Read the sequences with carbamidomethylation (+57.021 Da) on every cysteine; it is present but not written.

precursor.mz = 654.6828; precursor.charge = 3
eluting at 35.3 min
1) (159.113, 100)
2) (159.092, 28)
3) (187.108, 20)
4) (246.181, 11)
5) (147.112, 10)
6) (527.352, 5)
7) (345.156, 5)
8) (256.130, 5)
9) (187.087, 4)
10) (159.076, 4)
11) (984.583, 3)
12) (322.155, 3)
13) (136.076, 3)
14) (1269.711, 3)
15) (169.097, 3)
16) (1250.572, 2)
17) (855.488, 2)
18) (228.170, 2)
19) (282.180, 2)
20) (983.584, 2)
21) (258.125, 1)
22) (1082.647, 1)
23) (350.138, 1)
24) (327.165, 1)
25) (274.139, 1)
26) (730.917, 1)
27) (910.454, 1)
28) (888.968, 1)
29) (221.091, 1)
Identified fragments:
y1	147.112
y2	246.181
y5	527.352
y8	855.488
y9	983.584
y10	1082.647
b2	187.108
b3	274.139
y2-H2O	228.170
b2-H2O	169.097
b3-H2O	256.130
b4-H2O	327.165
a2	159.113
internal SA	159.076
internal YG	221.091
internal PAI	282.180
internal SAW	345.156
immonium Y	136.076
immonium W	159.092
Candidates: {"SVSAWYGEVKDVNPAIVK": 0.90}
Modifications: none; Molecular formula: C90H140N22O27; Theoretical neutral mass: 1961.0258 Da; Precursor mass error: +0.4 ppm; Intensity explained: 90%; Cleavages seen: 8 of 17; Neutral mass: 1961.027 Da

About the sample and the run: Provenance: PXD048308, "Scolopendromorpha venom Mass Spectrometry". The peptides come from proteins digested with trypsin. What were the spectra measured on? Q Exactive HF.